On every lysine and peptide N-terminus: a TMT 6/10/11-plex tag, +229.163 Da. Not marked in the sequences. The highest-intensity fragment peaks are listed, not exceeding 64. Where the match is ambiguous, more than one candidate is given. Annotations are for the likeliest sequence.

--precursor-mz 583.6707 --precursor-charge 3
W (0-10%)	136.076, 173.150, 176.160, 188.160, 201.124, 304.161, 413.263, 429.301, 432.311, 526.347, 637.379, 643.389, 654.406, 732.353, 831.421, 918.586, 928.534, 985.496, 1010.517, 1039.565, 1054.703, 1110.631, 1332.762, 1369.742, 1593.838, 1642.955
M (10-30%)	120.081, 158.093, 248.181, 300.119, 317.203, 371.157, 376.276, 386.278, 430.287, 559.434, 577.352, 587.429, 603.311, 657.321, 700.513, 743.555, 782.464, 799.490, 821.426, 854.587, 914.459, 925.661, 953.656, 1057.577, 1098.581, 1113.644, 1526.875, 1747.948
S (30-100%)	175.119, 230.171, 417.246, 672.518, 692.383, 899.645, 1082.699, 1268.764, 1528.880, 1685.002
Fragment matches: y1 = 175.119; y2 = 304.161; y3 = 417.246; y5 = 603.311; y6 = 732.353; y7 = 831.421; b1 = 587.429; b2 = 700.513; b3^2+ = 386.278; b4 = 918.586; b8 = 1332.762; y1-17 = 158.093; y8-64 = 914.459; y9-64 = 985.496; y10-64 = 1098.581; b4-64 = 854.587; b5-64 = 953.656; b6-64 = 1082.699; b8-64 = 1268.764; a1 = 559.434; a2 = 672.518; a3 = 743.555; whole tag = 230.171
Ranked matches:
  KLAM[Oxidation]VEADLER (almost certain)
Mods: oxidation on M4
Molecular formula: C70[13C]8H135N17[15N]2O23S
Calculated monoisotopic mass: 1747.9908 Da
Precursor error: -0.3 ppm
Explained intensity: 49%
Cleavages seen: 9 of 10
Observed mass: 1747.990 Da
Order not shown by the fragments: A7-D8

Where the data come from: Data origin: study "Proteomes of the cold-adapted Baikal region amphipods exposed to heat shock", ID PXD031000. Sample conditions: organism: Eulimnogammarus verrucosus; material: whole body; mixed conditions: heat shock (24.6 °C, 24 h), control 6 °C before and after exposition, pooled reference. Proteolytic enzyme: trypsin. Acquired on Q Exactive. Note that fragments of known charge are reported as if singly charged.